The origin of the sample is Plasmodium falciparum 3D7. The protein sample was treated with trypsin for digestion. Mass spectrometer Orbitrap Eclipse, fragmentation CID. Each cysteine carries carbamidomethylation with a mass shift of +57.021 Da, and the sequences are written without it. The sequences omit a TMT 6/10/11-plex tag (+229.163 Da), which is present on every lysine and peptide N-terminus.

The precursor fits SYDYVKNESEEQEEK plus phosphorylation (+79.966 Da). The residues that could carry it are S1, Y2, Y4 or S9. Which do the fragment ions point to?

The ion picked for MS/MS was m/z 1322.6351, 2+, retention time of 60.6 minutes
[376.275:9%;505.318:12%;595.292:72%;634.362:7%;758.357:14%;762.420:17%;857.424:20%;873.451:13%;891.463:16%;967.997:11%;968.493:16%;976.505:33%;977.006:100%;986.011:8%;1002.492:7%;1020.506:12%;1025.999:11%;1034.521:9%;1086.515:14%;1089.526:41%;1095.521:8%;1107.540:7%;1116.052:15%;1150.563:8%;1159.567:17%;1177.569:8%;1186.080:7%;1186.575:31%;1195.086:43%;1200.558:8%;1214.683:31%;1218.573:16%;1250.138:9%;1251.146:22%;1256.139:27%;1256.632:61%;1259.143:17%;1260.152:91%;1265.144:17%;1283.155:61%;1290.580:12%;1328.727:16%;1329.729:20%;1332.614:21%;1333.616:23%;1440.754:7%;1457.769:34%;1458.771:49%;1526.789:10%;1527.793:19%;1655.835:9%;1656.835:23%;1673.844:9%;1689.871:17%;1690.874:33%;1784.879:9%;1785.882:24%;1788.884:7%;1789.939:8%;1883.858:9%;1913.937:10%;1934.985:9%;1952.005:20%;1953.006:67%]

Ion evidence (b5 at 857.424, b6 at 1214.683 and b8 at 1457.769) fits S9, not Y4. b3 at 595.292, b6 at 1214.683 and b8 at 1457.769 can be explained by S9 but not by Y2. For b3 at 595.292, b6 at 1214.683 and b8 at 1457.769, S9 gives a match and placement on S1 gives none. So it is S9: SYDYVKNES[+79.9663]EEQEEK.

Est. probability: 99%
Interpreted peaks:
595.292,b3
1458.771,b8 iso1
1089.526,y7-98
1457.769,b8
1690.874,y10-98 iso1
976.505,y12-98^2+
1214.683,b6
1333.616,y9-98 iso1
1332.614,y9-98
1952.005,y12-98
1329.729,b7 iso1
857.424,b5
1689.871,y10-98
762.420,y4
1218.573,y8-98
1328.727,b7
891.463,y5
758.357,b4
873.451,y5-18
1020.506,y6
505.318,y2
1526.789,b9-98
1784.879,b11-98
1655.835,b10-98
376.275,y1
1002.492,y6-18
634.362,y3
1440.754,b8-17